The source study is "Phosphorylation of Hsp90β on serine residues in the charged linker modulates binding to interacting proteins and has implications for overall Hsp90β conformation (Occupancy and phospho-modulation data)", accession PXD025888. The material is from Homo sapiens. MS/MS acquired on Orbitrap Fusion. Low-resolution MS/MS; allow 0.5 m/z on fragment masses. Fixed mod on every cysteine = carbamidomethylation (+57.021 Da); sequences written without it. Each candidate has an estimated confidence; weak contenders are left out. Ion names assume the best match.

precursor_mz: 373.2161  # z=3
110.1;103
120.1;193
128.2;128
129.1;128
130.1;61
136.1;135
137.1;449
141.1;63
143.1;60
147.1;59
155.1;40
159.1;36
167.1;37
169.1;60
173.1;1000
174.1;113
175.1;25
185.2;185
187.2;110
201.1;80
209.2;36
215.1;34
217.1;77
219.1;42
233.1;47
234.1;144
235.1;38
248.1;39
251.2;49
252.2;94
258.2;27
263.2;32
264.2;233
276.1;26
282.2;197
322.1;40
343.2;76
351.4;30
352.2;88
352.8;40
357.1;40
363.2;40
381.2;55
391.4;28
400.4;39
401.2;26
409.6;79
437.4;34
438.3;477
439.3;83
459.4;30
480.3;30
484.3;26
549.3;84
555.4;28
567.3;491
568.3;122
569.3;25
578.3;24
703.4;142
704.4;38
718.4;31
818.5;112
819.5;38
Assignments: y1-H2O (167.1), a2 (173.1), y1 (185.2), b2 (201.1), y2-H2O (264.2), y2 (282.2), y6^2 (352.2), y3 (381.2), y4 (438.3), y4 iso1 (439.3), y8^2 (459.4), y5-H2O (549.3), y5 (567.3), y5 iso1 (568.3), y6 (703.4), y6 iso1 (704.4), y7 (818.5)
Plausible peptides:
#1 SIVDK(+8)EGVPR(+10) (99%)
Mods: a heavy SILAC label on K5 and a heavy SILAC label on R10
Chemical formula: C35[13C]12H82N8[15N]6O16
Precursor mass error: +0.6 ppm
Bonds covered: 8 of 9
Observed mass: 1116.626 Da